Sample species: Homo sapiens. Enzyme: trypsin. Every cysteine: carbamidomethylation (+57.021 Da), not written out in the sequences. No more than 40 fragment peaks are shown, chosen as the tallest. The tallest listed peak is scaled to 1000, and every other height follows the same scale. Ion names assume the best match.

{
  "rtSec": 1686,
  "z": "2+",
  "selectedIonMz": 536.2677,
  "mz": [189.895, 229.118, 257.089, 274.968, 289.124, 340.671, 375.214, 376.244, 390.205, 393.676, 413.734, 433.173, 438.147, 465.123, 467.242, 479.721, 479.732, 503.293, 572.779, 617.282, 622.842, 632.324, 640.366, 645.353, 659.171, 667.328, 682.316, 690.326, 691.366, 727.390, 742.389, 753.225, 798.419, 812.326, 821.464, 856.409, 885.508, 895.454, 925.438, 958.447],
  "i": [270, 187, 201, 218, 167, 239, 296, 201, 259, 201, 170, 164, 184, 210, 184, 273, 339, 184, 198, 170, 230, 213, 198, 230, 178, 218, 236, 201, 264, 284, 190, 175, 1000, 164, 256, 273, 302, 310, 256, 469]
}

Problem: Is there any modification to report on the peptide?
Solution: The answer is no.

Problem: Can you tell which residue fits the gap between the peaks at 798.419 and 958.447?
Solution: Delta = 160.028; match: cysteine (C) with carbamidomethylation (residue mass 160.031).

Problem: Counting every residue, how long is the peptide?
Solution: Its length is 9 residues.

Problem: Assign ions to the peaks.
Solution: 798.419 [y7] | 958.447 [y8] | 479.732 [y8²⁺] | 727.390 [y6] | 925.438 [b8] | 640.366 [y5] | 503.293 [y4]

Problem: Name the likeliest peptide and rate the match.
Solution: ICASHIGWK (0.99)

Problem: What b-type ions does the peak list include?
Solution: b8.